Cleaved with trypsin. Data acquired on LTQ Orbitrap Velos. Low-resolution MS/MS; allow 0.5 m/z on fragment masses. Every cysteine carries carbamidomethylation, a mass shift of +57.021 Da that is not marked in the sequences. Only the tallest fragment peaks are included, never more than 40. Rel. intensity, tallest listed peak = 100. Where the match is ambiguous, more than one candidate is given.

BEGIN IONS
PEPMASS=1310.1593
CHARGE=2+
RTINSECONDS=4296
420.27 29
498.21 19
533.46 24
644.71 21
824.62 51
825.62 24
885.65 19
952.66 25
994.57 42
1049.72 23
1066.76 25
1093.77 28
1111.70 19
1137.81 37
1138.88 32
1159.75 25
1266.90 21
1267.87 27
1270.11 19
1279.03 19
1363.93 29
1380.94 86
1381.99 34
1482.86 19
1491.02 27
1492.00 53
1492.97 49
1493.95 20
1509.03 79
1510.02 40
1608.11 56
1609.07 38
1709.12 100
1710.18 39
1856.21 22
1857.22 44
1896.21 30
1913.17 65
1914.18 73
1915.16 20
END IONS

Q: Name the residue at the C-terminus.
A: That is lysine (K).

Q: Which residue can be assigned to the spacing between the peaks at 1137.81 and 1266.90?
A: The gap amounts to 129.09; the matching residue is glutamate (E) at residue mass 129.04.

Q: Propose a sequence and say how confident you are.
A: VMAIYEGFTVQNEANKYQLSVSK
Confidence: very high

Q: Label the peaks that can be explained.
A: y4 = 420.27, y5 = 533.46, y7 = 824.62, y7 iso1 = 825.62, y8 = 952.66, b9-H2O = 994.57, y9-NH3 = 1049.72, y9 = 1066.76, b10-H2O = 1093.77, b10 = 1111.70, y10 = 1137.81, y10 iso1 = 1138.88, y20^2 = 1159.75, y11 = 1266.90, y12-NH3 = 1363.93, y12 = 1380.94, y12 iso1 = 1381.99, b13 = 1482.86, y13-H2O = 1491.02, y13 = 1509.03, y13 iso1 = 1510.02, y14 = 1608.11, y14 iso1 = 1609.07, y15 = 1709.12, y15 iso1 = 1710.18, y16 = 1856.21, y17 = 1913.17, y17 iso1 = 1914.18

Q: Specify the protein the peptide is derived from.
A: Fibrinogen beta chain (JEQ12_007054, A0A836CUX2), residues 355 to 377 (not unique: other genes encoding it, 1).

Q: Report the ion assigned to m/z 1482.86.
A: It is b13 at m/z 1482.86: the first 13 residues (VMAIYEGFTVQNE), charge 1+.

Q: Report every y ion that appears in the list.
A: y4, y5, y7, y8, y9, y10, y11, y12, y13, y14, y15, y16, y17 and y20.

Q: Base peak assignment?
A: Peak at m/z 1709.12, assigned y15: the last 15 residues (TVQNEANKYQLSVSK), charge 1+.